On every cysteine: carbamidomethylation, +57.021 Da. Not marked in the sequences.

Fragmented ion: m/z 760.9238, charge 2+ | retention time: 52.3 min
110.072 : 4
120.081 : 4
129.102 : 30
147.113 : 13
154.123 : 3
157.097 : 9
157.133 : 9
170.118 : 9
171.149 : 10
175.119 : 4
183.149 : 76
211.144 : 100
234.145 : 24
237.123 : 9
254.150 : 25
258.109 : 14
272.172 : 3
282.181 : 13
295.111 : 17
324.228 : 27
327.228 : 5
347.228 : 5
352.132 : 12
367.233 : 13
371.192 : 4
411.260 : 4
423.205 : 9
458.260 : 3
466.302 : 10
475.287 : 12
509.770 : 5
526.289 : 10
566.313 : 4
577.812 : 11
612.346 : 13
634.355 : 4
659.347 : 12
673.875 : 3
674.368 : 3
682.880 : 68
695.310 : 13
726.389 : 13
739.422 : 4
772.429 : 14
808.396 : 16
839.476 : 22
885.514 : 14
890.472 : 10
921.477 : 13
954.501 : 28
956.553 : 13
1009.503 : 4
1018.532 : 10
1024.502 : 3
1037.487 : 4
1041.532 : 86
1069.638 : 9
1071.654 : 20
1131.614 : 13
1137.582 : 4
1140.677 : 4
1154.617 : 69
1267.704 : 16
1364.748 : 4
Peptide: [Carbamyl]-IPLLSDLNHQISK (80%)
Observed mass: 1519.833 Da
Peak annotations: imm. H = 110.072, a1 = 129.102, y1 = 147.113, b1 = 157.097, int. PL-CO = 183.149, int. PL = 211.144, y2 = 234.145, b2 = 254.150, int. PLL = 324.228, y3 = 347.228, b3 = 367.233, int. PLLS = 411.260, y4-NH3 = 458.260, y4 = 475.287, int. PLLSD = 526.289, y10 2+ = 577.812, y5 = 612.346, y11 2+ = 634.355, y12-H2O 2+ = 673.875, y12-NH3 2+ = 674.368, y12 2+ = 682.880, y6 = 726.389, y7 = 839.476, y8 = 954.501, y9-NH3 = 1024.502, y9 = 1041.532, y10-NH3 = 1137.582, y10 = 1154.617, y11 = 1267.704, y12 = 1364.748

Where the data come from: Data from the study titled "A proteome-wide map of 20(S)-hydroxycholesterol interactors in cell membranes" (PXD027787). Species sampled: Mus musculus. The sample: strain: NIH3T3; material: cell lysate; extract: biotinylated 20(S)-hydroxycholesterol probe pulldown. Proteolytic enzyme: trypsin. Fragmentation was done with HCD.